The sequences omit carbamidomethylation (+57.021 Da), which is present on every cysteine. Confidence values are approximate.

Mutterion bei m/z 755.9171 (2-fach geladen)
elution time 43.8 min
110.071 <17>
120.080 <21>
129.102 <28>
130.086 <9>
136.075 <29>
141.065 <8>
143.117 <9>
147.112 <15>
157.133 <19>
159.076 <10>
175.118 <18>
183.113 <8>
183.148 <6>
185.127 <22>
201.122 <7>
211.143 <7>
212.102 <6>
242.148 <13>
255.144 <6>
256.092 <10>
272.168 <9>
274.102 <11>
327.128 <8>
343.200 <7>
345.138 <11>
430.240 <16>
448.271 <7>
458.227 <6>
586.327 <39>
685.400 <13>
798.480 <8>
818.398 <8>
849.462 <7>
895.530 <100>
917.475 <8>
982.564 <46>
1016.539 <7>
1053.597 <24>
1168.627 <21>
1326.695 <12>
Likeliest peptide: LAGTDASPLVGVSAPR
Probability: 99%
Modified residues: none | Formula: C65H111N19O22 | Theoretical neutral mass: 1509.8151 Da | Matched intensity: 71% | Bonds covered: 13 of 15 | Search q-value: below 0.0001 | Protein: J domain-containing protein (PHATRDRAFT_43061, B7FQH8) | Precursor neutral mass: 1509.820 Da | Residues whose order the peaks leave open: L1-A2, G11-V12
Peaks accounted for:
m/z 175.118: y1
m/z 272.168: y2
m/z 430.240: y4
m/z 586.327: y6
m/z 685.400: y7
m/z 798.480: y8
m/z 895.530: y9
m/z 448.271: y9²⁺
m/z 982.564: y10
m/z 1053.597: y11
m/z 1326.695: y14
m/z 185.127: b2
m/z 242.148: b3
m/z 343.200: b4
m/z 458.227: b5
m/z 1168.627: b13
m/z 255.144: y2-NH3
m/z 157.133: a2
m/z 141.065: int(GT-H2O)
m/z 159.076: int(GT)
m/z 183.148: int(PL-CO)
m/z 211.143: int(PL)
m/z 256.092: int(GTD-H2O)
m/z 274.102: int(GTD)
m/z 345.138: int(AGTD)

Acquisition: organism=Phaeodactylum tricornutum. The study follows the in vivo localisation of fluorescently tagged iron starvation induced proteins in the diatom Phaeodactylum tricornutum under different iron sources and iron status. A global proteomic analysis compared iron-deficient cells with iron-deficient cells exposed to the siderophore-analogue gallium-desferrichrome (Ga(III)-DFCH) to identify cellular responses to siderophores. Proteins were subjected to digestion with trypsin. Mass spectrometer: Q Exactive Plus.